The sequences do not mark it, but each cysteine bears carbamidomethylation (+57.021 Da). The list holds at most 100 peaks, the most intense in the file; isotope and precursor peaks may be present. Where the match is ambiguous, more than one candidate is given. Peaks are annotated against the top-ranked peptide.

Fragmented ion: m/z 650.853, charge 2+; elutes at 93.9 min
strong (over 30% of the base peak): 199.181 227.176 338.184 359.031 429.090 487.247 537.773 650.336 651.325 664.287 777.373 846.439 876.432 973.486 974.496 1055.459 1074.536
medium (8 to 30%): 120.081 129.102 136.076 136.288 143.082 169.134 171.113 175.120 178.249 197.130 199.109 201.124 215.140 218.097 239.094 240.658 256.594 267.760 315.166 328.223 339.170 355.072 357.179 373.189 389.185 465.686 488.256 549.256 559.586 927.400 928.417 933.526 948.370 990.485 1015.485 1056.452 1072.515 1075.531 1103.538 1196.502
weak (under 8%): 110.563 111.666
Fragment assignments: y5 549.256 | y6 +D 664.287 | y7 +L 777.373 | y7(2+) 389.185 | y8 +V 876.432 | y9 +P 973.486 | y9(2+) 487.247 | y10 +T 1074.536 | y10(2+) 537.773 | b2 +LI 227.176 | b3 +T 328.223 | y1-18 129.102 | a2 199.181 | int. PV-28 169.134 | int. TP-28 171.113 | int. PV 197.130 | int. TP 199.109 | int. IT 215.140 | y9 iso1 974.496 | y10 iso1 1075.531
Top candidate: LITPVLDADESK
Assignment confidence: 99%
Could also be: none in contention
Modified residues: none
Matched intensity: 46%
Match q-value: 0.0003
Protein: MARVEL domain-containing protein (C39H7.4, Q18550)
Taxon: Caenorhabditis elegans
Order not shown by the fragments: A8-K12

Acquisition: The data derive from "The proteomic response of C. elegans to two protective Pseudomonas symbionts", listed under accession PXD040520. The sample was prepared from Caenorhabditis elegans. Conditions of this sample: material: whole body; genotype: wild type; treatment: Escherichia coli OP50 (control); time: 12 h post L4 (young adult); medium: peptone-free medium plates. Proteolysis was carried out with trypsin. Fragmentation by HCD; spectra measured on Orbitrap Fusion Lumos.